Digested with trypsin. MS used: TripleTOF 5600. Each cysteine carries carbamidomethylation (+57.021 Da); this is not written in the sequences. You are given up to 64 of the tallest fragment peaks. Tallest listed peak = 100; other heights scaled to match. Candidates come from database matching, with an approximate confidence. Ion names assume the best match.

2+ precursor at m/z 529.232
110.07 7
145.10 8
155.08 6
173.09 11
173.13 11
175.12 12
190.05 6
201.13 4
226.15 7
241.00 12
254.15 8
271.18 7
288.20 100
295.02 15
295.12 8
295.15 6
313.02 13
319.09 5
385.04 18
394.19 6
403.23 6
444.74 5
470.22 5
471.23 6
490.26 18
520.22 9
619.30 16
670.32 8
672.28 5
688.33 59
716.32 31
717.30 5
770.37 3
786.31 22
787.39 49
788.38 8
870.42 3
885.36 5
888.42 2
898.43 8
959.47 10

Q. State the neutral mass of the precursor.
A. Evaluating 2 × (m/z − 1.00728) gives 1056.449 Da.

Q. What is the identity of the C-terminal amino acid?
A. It is arginine (R).

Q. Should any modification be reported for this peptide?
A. Yes, as follows: phosphorylation on S4.

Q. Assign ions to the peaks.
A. 175.12 [y1] | 288.20 [y2] | 403.23 [y3] | 490.26 [y4] | 619.30 [y5] | 786.31 [y6] | 885.36 [y7] | 173.09 [b2] | 271.18 [y2-NH3] | 688.33 [y6-H3PO4] | 787.39 [y7-H3PO4] | 394.19 [y7-H3PO4^2] | 888.42 [y8-H3PO4] | 155.08 [b2-H2O] | 254.15 [b3-H2O] | 470.22 [b5-H3PO4] | 672.28 [b7-H3PO4] | 145.10 [a2] | 520.22 [precursor-H2O^2]

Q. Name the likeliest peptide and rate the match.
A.
1. ATVS[Phospho]ESDLR [99%]

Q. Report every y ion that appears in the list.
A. y1, y2, y3, y4, y5, y6 and y7.

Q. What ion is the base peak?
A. m/z 288.20 is assigned as y2, that is, the last 2 residues (LR), charge 1+.